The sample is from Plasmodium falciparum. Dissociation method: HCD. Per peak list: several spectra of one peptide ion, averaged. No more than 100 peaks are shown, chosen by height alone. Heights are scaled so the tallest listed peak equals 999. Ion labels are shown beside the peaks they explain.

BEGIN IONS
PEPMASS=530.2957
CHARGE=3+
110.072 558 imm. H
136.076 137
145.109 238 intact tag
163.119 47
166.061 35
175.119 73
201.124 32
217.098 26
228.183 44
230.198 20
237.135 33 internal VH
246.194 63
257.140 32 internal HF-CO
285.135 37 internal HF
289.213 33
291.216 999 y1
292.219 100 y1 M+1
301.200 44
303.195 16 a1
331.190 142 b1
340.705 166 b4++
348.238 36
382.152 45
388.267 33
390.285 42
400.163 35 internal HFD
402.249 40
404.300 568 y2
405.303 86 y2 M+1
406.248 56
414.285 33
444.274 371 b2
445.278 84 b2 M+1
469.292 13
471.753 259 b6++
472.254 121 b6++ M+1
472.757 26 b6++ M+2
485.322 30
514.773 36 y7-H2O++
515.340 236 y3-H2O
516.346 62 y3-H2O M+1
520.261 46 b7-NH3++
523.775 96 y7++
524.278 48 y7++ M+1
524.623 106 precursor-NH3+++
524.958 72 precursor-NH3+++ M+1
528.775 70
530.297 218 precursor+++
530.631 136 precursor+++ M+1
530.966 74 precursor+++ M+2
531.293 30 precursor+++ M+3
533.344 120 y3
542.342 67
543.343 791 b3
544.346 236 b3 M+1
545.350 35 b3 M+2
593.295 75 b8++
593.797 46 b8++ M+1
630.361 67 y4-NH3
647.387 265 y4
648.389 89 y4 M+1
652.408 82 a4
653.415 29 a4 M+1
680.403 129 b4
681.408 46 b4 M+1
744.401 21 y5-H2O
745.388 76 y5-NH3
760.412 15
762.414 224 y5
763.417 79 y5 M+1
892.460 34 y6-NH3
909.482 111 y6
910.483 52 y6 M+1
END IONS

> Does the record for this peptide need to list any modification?
Yes, list an iTRAQ 4-plex tag on the N-terminus and an iTRAQ 4-plex tag on K10.

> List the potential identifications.
[+144.1021]-WLVHFDNEIK[+144.1021]
Estimated confidence: 0.99
Alternatives: n/a

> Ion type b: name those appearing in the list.
b1, b2, b3, b4, b6 and b8.

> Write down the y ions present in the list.
y1, y2, y3, y4, y5, y6 and y7.